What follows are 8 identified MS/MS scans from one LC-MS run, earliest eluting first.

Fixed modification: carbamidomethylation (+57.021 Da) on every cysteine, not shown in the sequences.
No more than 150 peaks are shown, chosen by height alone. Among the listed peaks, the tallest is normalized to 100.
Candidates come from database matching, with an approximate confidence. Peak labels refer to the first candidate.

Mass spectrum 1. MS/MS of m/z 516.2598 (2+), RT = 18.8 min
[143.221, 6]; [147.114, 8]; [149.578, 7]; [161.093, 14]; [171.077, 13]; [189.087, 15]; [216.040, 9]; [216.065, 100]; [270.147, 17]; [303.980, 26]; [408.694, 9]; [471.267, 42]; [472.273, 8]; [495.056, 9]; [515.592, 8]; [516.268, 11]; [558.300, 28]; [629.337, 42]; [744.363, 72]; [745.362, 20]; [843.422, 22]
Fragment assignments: [(161.093, "a2+"), (171.077, "b2-H2O+"), (189.087, "b2+"), (270.147, "b3-H2O+"), (471.267, "y5+"), (472.273, "y5+ isotope"), (558.300, "y6+"), (629.337, "y7+"), (744.363, "y8+"), (745.362, "y8+ isotope")]
Best hit: STVDASPAAGR (prob. 99%)
Intensity explained: 56% | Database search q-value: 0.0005 | Protein's organism: Bos taurus | Precursor neutral mass: 1030.505 Da

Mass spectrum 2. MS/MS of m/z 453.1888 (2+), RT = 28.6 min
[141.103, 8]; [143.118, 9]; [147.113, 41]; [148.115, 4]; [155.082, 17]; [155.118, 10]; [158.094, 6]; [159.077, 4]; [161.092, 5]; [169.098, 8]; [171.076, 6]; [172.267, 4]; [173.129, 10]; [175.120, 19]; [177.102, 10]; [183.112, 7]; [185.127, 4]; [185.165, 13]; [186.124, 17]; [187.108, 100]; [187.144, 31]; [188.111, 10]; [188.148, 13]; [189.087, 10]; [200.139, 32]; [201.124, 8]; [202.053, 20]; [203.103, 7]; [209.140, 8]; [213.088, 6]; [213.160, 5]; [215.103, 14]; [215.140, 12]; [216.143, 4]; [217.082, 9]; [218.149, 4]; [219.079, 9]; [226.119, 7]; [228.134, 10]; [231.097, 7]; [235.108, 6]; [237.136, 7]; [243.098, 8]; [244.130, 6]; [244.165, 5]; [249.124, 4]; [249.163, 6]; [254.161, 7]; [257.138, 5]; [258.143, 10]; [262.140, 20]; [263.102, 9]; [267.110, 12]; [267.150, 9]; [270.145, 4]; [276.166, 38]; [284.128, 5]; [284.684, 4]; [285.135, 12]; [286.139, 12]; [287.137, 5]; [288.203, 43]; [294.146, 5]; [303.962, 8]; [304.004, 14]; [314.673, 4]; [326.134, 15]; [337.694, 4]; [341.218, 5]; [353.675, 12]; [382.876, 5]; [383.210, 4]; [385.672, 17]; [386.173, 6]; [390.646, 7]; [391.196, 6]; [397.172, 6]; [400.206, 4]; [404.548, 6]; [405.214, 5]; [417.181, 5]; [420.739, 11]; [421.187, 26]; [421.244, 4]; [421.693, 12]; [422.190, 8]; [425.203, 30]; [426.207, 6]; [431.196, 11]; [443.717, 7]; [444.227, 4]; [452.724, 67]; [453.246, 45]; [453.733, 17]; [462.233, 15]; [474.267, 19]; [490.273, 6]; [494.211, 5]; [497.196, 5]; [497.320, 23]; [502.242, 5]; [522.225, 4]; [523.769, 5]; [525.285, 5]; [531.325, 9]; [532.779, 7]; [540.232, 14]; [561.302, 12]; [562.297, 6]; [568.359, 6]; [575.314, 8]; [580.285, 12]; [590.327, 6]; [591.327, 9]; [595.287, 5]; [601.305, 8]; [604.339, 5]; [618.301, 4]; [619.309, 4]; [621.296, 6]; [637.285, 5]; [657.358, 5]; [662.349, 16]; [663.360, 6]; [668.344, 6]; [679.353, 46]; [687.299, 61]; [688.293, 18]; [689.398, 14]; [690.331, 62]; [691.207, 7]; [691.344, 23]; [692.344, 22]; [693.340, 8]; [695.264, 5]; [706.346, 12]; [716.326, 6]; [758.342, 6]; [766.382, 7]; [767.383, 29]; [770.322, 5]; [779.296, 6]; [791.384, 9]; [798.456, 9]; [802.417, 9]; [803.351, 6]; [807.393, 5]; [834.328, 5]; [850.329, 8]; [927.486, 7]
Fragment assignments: [(147.113, "y1+"), (148.115, "y1+ isotope"), (155.082, "b2-CH4SO+"), (219.079, "b2+"), (244.130, "y2-H2O+"), (262.140, "y2+"), (421.187, "prec-CH4SO++"), (421.693, "prec-CH4SO++ isotope"), (422.190, "prec-CH4SO++ 2nd isotope"), (425.203, "y3+"), (426.207, "y3+ isotope"), (522.225, "y4-H2O+"), (540.232, "y4+"), (687.299, "y5+"), (695.264, "b6-CH4SO+"), (834.328, "y6+")]
Best hit: AM[Oxidation]FDYDK (prob. 90%)
Intensity explained: 15% | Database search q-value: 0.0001 | Protein's organism: Bos taurus | Precursor neutral mass: 904.363 Da

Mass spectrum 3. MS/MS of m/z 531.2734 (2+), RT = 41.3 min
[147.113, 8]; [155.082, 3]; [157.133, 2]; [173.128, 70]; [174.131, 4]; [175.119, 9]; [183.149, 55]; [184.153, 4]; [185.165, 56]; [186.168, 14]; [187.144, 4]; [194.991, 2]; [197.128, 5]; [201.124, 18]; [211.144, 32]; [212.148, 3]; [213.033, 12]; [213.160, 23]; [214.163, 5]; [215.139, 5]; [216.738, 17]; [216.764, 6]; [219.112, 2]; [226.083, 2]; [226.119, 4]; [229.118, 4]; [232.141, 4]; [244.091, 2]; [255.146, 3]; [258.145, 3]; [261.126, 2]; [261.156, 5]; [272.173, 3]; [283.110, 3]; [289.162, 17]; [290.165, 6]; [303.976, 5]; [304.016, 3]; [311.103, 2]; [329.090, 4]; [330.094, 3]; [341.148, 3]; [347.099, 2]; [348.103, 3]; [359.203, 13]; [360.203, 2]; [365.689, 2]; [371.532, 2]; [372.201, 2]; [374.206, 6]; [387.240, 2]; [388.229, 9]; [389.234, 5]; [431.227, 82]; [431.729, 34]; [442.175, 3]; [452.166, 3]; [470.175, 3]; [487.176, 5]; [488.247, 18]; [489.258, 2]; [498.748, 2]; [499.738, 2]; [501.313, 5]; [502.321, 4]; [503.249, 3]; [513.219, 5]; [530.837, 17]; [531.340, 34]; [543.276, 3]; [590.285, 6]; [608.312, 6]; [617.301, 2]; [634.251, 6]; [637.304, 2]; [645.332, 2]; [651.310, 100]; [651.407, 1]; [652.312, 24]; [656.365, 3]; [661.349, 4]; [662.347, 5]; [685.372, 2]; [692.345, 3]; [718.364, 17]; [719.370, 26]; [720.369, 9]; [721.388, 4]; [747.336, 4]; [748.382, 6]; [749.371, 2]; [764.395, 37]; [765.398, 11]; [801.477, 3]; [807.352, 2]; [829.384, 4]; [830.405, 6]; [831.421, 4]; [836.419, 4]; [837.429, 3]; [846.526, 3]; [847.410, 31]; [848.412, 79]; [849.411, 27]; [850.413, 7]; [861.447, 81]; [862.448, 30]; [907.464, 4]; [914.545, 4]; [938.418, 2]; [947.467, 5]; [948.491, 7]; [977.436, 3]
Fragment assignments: [(155.082, "b2+"), (175.119, "y1+"), (226.119, "b3+"), (341.148, "b4+"), (608.312, "y5+"), (721.388, "y6+"), (836.419, "y7+"), (837.429, "y7+ isotope"), (907.464, "y8+")]
Best hit: GPADINGYVR (prob. 90%)
Intensity explained: 3% | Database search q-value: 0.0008 | Protein's organism: Bos taurus | Precursor neutral mass: 1060.532 Da

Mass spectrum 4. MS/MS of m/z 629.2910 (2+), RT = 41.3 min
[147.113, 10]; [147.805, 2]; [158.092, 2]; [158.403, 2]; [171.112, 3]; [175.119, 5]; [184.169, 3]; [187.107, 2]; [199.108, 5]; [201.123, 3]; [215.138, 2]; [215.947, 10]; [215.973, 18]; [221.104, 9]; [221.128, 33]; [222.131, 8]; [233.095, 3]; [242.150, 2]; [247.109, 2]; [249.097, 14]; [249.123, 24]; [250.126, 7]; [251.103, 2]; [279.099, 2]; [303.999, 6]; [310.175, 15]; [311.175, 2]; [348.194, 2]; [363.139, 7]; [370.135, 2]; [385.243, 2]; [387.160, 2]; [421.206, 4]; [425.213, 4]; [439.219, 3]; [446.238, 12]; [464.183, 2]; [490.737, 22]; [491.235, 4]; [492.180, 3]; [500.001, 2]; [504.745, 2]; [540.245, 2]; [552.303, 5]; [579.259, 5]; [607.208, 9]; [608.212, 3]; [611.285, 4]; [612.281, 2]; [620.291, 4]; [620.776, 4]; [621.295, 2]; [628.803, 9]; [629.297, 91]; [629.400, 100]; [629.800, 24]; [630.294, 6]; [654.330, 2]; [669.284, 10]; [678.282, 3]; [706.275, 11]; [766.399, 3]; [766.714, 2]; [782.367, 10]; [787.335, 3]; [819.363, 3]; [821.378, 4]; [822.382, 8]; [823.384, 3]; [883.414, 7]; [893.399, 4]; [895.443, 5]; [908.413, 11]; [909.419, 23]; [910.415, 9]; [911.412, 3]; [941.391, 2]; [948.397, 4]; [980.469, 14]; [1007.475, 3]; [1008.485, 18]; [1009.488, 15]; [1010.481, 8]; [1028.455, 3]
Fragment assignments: [(147.113, "y1+"), (221.104, "a2+"), (249.097, "b2+"), (310.175, "y2+"), (363.139, "b3+"), (421.206, "y3-H2O+"), (439.219, "y3+"), (492.180, "b4+"), (552.303, "y4+"), (607.208, "b5+"), (608.212, "b5+ isotope"), (620.291, "prec-H2O++"), (620.776, "prec-NH3++"), (678.282, "a6+"), (706.275, "b6+"), (766.399, "y6+"), (819.363, "b7+"), (895.443, "y7+"), (948.397, "b8+")]
Best hit: [Gln->pyro-Glu]-QHNEDVLEYK (prob. 99%)
Intensity explained: 16% | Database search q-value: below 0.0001 | Precursor neutral mass: 1256.567 Da

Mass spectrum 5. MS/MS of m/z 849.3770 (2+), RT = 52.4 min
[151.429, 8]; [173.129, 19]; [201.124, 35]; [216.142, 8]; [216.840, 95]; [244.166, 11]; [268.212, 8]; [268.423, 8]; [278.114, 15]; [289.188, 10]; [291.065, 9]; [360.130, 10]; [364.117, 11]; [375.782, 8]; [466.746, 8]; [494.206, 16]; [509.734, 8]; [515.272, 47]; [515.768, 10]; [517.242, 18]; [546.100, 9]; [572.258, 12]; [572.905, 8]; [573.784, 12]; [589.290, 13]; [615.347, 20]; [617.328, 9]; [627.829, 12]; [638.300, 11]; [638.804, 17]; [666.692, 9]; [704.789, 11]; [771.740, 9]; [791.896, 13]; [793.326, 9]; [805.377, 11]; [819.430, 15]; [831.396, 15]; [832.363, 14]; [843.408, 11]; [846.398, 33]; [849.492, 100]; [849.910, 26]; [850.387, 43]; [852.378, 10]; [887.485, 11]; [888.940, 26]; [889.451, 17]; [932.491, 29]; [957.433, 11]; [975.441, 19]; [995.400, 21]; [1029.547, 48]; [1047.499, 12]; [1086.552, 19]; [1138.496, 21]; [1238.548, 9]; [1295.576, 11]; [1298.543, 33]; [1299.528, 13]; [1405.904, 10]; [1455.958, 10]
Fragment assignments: [(173.129, "a2+"), (201.124, "b2+"), (244.166, "a3+"), (617.328, "y5+"), (704.789, "y12-H2O++"), (846.398, "y8+"), (957.433, "y9-H2O+"), (975.441, "y9+"), (1138.496, "y10+"), (1298.543, "y11+")]
Best hit: SLAQCYEGGDDRLVD (prob. 90%)
Intensity explained: 18% | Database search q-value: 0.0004 | Protein's organism: Bos taurus | Precursor neutral mass: 1696.739 Da

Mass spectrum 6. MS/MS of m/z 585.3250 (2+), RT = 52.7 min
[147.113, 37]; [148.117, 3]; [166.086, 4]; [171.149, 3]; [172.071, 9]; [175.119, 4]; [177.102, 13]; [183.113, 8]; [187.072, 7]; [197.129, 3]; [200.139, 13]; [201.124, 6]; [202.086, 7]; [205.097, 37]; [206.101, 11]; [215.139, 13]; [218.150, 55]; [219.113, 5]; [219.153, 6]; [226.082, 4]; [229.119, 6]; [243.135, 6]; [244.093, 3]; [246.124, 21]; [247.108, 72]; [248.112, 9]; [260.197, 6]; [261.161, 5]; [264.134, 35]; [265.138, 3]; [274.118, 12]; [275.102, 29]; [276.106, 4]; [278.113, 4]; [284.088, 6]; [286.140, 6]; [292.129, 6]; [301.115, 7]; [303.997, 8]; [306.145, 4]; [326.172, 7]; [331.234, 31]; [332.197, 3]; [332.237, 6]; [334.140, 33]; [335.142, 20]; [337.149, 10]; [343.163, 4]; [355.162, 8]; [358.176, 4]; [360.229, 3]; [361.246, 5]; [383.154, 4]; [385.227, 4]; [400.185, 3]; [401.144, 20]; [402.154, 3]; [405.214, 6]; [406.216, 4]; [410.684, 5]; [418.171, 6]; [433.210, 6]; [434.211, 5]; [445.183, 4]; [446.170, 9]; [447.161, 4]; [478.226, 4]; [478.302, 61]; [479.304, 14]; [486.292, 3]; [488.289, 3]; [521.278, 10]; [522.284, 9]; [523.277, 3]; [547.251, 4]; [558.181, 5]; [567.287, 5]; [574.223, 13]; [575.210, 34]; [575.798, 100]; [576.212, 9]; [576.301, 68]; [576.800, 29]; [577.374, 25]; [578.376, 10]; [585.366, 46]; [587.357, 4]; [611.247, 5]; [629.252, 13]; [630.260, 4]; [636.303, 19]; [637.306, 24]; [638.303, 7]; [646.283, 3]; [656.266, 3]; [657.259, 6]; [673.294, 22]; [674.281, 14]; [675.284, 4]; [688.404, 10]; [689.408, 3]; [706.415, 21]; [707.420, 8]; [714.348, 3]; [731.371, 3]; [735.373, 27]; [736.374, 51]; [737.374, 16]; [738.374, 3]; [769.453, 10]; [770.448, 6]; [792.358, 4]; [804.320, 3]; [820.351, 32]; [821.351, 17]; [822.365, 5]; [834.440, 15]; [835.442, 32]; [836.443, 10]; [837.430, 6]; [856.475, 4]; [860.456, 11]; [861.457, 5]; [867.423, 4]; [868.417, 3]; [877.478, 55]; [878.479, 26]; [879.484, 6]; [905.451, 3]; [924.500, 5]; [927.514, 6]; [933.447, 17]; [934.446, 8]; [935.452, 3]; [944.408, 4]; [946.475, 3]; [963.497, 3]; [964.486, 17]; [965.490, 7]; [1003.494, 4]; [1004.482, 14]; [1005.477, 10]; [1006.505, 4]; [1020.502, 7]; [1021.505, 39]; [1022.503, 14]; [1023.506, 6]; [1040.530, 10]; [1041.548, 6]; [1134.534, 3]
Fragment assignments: [(147.113, "y1+"), (148.117, "y1+ isotope"), (215.139, "a2+"), (243.135, "b2+"), (260.197, "y2+"), (385.227, "y7++"), (486.292, "y4+"), (769.453, "y7+"), (856.475, "y8+"), (927.514, "y9+")]
Best hit: ELASPVSPELK (prob. 90%)
Intensity explained: 5% | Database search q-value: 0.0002 | Protein's organism: Bos taurus | Precursor neutral mass: 1168.635 Da
Another precursor seems to contribute: QYGNEVFLAK (2+, m/z 584.80): y2+ 218.150, b2+ 292.129, y3+ 331.234, y4+ 478.302, y5+ 577.374, y6+ 706.415, y8+ 877.478

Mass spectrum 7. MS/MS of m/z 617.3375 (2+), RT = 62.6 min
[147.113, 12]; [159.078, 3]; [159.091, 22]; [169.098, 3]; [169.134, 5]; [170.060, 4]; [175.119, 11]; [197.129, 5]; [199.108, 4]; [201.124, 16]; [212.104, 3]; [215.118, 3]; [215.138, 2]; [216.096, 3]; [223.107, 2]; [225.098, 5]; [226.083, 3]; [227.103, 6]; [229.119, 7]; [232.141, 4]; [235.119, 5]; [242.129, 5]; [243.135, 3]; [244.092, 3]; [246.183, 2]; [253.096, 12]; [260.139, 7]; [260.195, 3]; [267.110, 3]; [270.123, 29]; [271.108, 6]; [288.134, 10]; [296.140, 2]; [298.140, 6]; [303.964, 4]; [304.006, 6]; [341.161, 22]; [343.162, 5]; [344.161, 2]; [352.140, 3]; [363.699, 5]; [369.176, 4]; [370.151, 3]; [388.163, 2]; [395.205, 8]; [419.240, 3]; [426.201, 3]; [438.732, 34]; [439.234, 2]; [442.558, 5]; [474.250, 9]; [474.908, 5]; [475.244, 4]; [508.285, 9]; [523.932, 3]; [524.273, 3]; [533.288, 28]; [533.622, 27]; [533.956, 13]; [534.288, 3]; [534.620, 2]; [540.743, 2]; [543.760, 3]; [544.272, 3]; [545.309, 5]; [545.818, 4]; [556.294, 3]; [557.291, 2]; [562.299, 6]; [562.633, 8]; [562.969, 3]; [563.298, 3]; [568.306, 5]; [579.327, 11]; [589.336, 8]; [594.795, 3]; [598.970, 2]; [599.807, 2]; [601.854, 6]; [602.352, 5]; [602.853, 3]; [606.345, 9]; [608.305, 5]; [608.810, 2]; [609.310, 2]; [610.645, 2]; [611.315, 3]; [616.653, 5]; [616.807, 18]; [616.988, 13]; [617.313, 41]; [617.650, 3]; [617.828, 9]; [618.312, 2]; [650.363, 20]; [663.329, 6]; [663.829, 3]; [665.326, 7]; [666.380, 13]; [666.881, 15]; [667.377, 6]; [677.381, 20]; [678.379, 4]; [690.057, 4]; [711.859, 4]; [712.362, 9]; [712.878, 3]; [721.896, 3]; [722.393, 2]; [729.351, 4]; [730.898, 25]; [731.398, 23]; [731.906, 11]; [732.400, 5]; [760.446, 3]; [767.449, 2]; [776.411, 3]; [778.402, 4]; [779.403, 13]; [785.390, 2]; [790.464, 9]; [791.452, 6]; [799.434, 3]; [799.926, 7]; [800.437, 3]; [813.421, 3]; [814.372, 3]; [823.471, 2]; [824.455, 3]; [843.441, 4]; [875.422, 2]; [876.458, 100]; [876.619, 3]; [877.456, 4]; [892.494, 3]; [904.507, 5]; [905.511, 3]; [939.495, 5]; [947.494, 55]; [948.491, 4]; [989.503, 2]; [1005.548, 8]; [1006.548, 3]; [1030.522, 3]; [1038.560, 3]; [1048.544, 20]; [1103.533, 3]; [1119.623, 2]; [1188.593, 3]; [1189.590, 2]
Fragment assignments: [(147.113, "y1+"), (201.124, "a2+"), (229.119, "b2+"), (260.195, "y2+"), (426.201, "b4-H2O+"), (606.345, "y6+"), (677.381, "y7+"), (678.379, "y7+ isotope"), (790.464, "y8+"), (904.507, "y9+"), (905.511, "y9+ isotope"), (1005.548, "y10+"), (1006.548, "y10+ isotope")]
Best hit: DLTNLASSTALK (prob. 90%)
Intensity explained: 9% | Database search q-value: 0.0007 | Protein's organism: Bos taurus | Precursor neutral mass: 1232.660 Da
Another precursor seems to contribute: WTAPEAALYGR (2+, m/z 617.82): y1+ 175.119, y2+ 232.141, b2+ 288.134, y3+ 395.205, y4+ 508.285, y5+ 579.327, y6+ 650.363, y7+ 779.403, y8+ 876.458, y9+ 947.494, y10+ 1048.544

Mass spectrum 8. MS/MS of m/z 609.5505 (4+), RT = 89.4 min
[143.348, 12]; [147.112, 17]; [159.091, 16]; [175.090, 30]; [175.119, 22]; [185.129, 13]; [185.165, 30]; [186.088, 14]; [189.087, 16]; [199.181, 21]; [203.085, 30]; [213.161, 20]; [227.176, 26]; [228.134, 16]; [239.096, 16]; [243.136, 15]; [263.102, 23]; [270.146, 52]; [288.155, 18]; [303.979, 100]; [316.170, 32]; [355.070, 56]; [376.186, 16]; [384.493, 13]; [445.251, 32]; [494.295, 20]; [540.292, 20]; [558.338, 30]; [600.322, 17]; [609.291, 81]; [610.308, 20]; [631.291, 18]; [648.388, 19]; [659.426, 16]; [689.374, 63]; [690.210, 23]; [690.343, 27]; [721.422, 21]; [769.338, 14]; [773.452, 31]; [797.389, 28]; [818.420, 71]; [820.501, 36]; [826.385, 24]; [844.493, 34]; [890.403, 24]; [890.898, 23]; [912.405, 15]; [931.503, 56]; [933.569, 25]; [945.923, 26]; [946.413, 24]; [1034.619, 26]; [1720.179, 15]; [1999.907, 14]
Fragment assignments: [(159.091, "imm. W"), (175.090, "a2+"), (175.119, "y1+"), (203.085, "b2+"), (316.170, "b3+"), (540.292, "y4+"), (769.338, "y13++"), (797.389, "y7+"), (890.403, "y15++"), (890.898, "y15++ isotope"), (912.405, "y8+"), (945.923, "y16-NH3++")]
Best hit: MALLVQELSSHQWDAADDIHR (prob. 90%)
Intensity explained: 18% | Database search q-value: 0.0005 | Protein's organism: Bos taurus | Precursor neutral mass: 2434.173 Da

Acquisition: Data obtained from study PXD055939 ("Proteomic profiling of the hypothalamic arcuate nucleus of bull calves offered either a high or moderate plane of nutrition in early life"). Sample from Bos taurus. Experimental condition: material: hypothalamic arcuate nucleus. Digestion protease: trypsin. Precursors were fragmented using HCD; instrument: Q Exactive HF.